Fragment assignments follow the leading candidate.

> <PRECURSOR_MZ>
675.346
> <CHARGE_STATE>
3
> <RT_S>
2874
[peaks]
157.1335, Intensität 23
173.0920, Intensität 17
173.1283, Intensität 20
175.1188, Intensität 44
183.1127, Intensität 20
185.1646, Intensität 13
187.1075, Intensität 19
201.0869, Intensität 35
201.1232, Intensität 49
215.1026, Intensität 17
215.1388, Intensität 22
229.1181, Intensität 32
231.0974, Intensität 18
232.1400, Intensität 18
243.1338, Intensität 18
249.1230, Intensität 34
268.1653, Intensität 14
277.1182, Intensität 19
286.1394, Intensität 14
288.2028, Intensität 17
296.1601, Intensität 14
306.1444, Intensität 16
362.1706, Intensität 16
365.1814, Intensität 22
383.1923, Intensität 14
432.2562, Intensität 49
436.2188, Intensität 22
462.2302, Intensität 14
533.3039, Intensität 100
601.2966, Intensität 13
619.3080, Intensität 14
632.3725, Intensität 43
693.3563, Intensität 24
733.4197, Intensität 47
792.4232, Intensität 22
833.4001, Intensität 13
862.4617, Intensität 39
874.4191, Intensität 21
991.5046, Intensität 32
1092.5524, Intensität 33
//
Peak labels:
* 175.1188 = y1
* 432.2562 = y4
* 533.3039 = y5
* 632.3725 = y6
* 733.4197 = y7
* 862.4617 = y8
* 991.5046 = y9
* 1092.5524 = y10
* 201.0869 = b2
* 619.3080 = b6
* 833.4001 = b8
* 296.1601 = b3-H2O
* 383.1923 = b4-H2O
* 601.2966 = b6-H2O
* 173.0920 = a2
* 173.1283 = int. IS-CO
* 183.1127 = int. IS-H2O
* 187.1075 = int. VD-CO
* 201.1232 = int. IS
* 215.1026 = int. VD
* 231.0974 = int. TQ[+0.9840]
* 306.1444 = int. SAF
* 362.1706 = int. FVD
First choice: EAISAFVDVTQ[+0.9840]ETVTGTVR
Confidence: near certain, 98%
Modifications: deamidation on Q11
Calculated monoisotopic mass: 2023.0110 Da
Protein match: Argininosuccinate synthase (argG, A3DBU1)
Protein's organism: Acetivibrio thermocellus
Observed mass: 2023.016 Da

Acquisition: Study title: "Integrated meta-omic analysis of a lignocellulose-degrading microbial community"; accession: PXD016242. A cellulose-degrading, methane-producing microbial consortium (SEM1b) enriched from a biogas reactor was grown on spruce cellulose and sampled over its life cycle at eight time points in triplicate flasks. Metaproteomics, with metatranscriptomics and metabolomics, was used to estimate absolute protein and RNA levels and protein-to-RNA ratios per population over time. The sample: organism: SEM1b microbial consortium (Ruminiclostridium thermocellum, Coprothermobacter proteolyticus, Methanothermobacter thermautotrophicus and others); material: cells from culture; medium: spruce cellulose medium; time: 13 h. Proteins were cut into peptides with trypsin. Instrument: Q Exactive, HCD.